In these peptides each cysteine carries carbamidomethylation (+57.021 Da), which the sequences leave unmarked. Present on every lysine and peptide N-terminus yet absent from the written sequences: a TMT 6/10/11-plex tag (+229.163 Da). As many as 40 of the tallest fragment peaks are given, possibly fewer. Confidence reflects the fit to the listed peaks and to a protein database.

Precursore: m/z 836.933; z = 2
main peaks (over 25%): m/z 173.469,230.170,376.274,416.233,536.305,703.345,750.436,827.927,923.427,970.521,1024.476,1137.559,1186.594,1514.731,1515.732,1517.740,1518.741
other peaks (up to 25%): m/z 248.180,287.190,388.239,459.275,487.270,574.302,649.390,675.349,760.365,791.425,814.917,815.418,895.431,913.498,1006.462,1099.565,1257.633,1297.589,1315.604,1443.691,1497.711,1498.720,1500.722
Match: GEASEGYTICK (very high)
Modifications: only the fixed ones | Theoretical neutral mass: 1671.8544 Da | Intensity explained: 64% | Bonds covered: 10 of 10 | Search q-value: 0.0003 | Protein match: Large ribosomal subunit protein uL10 (CTHT_0025680, G0S616) | Position in protein: 186-196 | Protein's organism: Chaetomium thermophilum | Neutral mass: 1671.851 Da
Peak labels: tag ion = 230.170 | b(1) = 287.190 | y(1) = 376.274 | a(2) = 388.239 | b(2) = 416.233 | a(3) = 459.275 | b(3) = 487.270 | y(2) = 536.305 | b(4) = 574.302 | y(3) = 649.390 | a(5) = 675.349 | b(5) = 703.345 | y(4) = 750.436 | b(6) = 760.365 | parent-H2O^2 = 827.927 | a(7) = 895.431 | y(5) = 913.498 | b(7) = 923.427 | y(6) = 970.521 | b(8)-H2O = 1006.462 | b(8) = 1024.476 | y(7) = 1099.565 | b(9) = 1137.559 | y(8) = 1186.594 | y(9) = 1257.633 | b(10) = 1297.589

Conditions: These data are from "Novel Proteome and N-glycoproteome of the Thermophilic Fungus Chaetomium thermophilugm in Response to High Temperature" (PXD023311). The origin of the sample is Thermochaetoides thermophila. The sample: strain: CGMCC 3.17990; material: mycelium; medium: CCM medium; time: 3 days growth; temperature: 30, 50 and 55 °C mixed in one TMT set; fraction: 11. Digestion was done with trypsin. Spectra were acquired by HCD fragmentation; the instrument was Q Exactive Plus.